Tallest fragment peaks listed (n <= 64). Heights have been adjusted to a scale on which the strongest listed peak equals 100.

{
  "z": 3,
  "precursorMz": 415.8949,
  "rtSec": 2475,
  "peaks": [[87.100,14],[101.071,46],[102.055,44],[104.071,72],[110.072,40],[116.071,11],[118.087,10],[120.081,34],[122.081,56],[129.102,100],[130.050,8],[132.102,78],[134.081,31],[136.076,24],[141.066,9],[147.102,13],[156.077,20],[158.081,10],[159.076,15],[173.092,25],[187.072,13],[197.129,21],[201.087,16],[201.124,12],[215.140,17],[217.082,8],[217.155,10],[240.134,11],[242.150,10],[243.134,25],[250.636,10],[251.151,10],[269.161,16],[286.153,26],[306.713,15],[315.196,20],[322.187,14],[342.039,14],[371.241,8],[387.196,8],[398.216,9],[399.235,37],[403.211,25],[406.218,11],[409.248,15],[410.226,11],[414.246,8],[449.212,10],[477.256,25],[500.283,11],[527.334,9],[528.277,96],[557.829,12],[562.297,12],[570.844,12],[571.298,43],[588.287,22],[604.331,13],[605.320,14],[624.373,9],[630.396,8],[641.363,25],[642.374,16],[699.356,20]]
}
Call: REIEIQAHLH 99%
Mods: none; Precursor error: +0.2 ppm; Share of listed intensity explained: 33%; Backbone bonds with an ion: 8 of 9; Taxon: Homo sapiens
Fragment matches: 101.071 = Q immonium | 102.055 = E immonium | 110.072 = H immonium | 156.077 = y1 | 251.151 = y2-H2O | 269.161 = y2 | 286.153 = b2 | 322.187 = AHL internal | 371.241 = a3 | 399.235 = b3 | 406.218 = y3 | 477.256 = y4 | 500.283 = a4 | 528.277 = b4 | 588.287 = y5-NH3 | 605.320 = y5 | 641.363 = b5

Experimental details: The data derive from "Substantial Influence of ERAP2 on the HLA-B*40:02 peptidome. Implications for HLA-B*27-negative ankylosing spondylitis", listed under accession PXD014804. Source species: Homo sapiens. Experimental condition: strain: HMy2.C1R transfected with HLA-B*40:02; material: B lymphoblastoid cells; extract: HLA class I-bound peptides (W6/32 immunoaffinity, acid elution). Sample preparation did not include digestion with a protease. The instrument in this experiment was Q Exactive; ions were fragmented by HCD.